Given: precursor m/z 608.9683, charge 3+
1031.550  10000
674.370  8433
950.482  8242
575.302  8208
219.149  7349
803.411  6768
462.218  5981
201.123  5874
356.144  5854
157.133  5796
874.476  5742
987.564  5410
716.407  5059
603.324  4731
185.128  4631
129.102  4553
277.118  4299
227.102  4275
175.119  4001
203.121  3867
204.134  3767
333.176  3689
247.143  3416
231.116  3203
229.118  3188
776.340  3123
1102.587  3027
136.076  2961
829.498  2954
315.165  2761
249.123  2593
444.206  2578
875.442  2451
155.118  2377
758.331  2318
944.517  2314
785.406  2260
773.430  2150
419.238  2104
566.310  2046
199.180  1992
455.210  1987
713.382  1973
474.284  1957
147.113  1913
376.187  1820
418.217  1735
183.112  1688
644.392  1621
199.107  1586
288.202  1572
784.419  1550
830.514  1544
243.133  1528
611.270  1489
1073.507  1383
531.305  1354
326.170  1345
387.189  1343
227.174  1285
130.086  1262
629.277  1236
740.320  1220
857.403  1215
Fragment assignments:
- 147.113: y1 +K
- 204.134: y2 +G
- 333.176: y3 +E
- 462.218: y4 +E
- 575.302: y5 +I
- 674.370: y6 +V
- 803.411: y7 +E
- 950.482: y8 +F
- 247.143: b2 +FV
- 776.340: b7
- 129.102: y1-H2O
- 130.086: y1-NH3
- 315.165: y3-H2O
- 444.206: y4-H2O
- 785.406: y7-H2O
- 758.331: b7-H2O
- 857.403: b8-H2O
- 219.149: a2
- 356.144: int. PEE
- 376.187: int. EVF
- 455.210: int. PEEV
Ranked matches: {"FVSSPEEVFEVIEEGK": 0.99}
Calculated mass: 1823.8829 Da
Precursor error: +0.1 ppm
Backbone bonds with an ion: 10 of 15
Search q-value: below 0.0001
Likely co-fragmented peptide: LASDLLEWIR (2+, m/z 608.34): y1 175.119, b2 185.128, y2 288.202, b4 387.189, y3 474.284, y4 603.324, y5 716.407, y7 944.517, y8 1031.550, y9 1102.587

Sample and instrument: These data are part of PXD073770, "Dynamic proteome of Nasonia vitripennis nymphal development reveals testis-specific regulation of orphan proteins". The sample originates from Nasonia vitripennis. Protease used: trypsin. The mass spectrometer was Q Exactive HF.